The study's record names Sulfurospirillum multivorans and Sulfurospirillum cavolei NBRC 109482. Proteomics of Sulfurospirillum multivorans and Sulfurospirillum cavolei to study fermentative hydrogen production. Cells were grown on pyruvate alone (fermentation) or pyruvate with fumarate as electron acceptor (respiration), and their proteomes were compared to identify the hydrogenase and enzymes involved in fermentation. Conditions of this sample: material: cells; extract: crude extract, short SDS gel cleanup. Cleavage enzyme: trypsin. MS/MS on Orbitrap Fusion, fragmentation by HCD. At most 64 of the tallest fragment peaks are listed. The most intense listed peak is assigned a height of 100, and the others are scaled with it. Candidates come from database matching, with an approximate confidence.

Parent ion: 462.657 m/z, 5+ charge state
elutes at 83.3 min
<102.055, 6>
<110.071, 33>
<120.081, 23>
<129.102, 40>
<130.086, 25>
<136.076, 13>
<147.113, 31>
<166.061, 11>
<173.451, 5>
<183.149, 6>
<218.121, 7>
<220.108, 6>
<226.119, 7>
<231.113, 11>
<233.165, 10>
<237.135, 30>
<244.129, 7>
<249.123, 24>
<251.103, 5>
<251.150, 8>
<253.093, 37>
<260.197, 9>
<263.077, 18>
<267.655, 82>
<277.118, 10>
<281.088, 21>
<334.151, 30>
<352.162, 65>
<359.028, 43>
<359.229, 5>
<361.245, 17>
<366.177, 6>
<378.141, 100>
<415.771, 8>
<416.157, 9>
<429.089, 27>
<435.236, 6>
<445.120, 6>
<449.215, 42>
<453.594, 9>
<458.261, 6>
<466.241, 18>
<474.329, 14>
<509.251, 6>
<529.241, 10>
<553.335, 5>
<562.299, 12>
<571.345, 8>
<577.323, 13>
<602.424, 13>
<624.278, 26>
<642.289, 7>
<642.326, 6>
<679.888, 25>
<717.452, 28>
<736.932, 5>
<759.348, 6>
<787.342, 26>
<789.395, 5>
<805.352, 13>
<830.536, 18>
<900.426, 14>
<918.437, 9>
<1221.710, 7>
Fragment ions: 147.113 (y1) | 260.197 (y2) | 361.245 (y3) | 474.329 (y4) | 602.424 (y5) | 717.452 (y6) | 359.229 (y6++) | 830.536 (y7) | 415.771 (y7++) | 1221.710 (y10) | 679.888 (y11++) | 453.594 (y11+++) | 237.135 (b2) | 352.162 (b3) | 449.215 (b4) | 562.299 (b5) | 129.102 (y1-H2O) | 130.086 (y1-NH3) | 334.151 (b3-H2O) | 366.177 (int(IHD)) | 416.157 (int(HDY)) | 458.261 (int(DKLT)) | 529.241 (int(IHDY)) | 102.055 (E immonium) | 110.071 (H immonium) | 120.081 (F immonium) | 136.076 (Y immonium)
Proposed sequence: VHDPIEFIHDYLLDKLTIK
ID confidence: confident
Modified residues: none; Molecular formula: C109H169N25O30; Bond coverage: 13 of 18; Taxon: Sulfurospirillum multivorans; Residues whose order the peaks leave open: V1-H2, E6-I8, D10-L12